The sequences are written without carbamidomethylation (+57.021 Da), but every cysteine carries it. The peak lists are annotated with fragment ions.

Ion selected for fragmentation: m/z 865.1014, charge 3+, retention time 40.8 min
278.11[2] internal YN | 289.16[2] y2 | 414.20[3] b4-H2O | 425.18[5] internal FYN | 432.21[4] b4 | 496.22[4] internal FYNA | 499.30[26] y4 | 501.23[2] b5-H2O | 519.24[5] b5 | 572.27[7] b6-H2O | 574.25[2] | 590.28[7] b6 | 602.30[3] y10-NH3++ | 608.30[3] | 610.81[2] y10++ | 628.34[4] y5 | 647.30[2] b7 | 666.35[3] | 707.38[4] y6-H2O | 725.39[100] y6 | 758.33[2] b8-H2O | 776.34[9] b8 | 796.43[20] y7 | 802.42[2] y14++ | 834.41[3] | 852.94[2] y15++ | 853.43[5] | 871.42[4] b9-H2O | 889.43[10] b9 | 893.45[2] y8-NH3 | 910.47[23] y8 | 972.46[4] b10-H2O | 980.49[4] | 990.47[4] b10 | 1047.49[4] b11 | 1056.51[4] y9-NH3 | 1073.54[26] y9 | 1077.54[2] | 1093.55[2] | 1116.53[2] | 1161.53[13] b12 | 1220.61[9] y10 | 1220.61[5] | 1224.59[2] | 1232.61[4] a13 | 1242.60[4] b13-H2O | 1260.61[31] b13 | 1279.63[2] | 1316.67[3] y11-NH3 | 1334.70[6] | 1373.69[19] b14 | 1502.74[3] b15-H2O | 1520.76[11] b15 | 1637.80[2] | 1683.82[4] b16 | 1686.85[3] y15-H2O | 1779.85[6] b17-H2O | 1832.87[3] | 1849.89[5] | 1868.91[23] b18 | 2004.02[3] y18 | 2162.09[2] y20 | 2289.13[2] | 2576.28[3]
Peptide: TTTQSAGEITGNVLFYNAPEPLNR
P(correct): 99%
Not ruled out: none
Chemical formula: C113H177N31O39
Matched intensity: 89%
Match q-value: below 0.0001
Protein match: SapC surface layer protein (CCNA_00215, A0A0H3C4Q7)
Protein positions: 2-25
Protein's organism: Caulobacter vibrioides
Neutral mass: 2592.282 Da
Stretches of unproven order: T1-Q4, P21-L22, N23-R24

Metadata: The biological source of the sample is Caulobacter vibrioides NA1000. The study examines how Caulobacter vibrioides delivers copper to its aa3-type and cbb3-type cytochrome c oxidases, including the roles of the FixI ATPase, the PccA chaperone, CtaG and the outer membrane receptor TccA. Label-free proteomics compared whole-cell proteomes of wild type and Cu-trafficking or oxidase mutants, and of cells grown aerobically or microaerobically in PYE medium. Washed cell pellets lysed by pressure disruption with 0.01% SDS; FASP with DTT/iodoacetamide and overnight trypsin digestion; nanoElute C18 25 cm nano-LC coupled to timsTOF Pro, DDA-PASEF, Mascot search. The peptides come from proteins digested with trypsin. Measured on timsTOF Pro.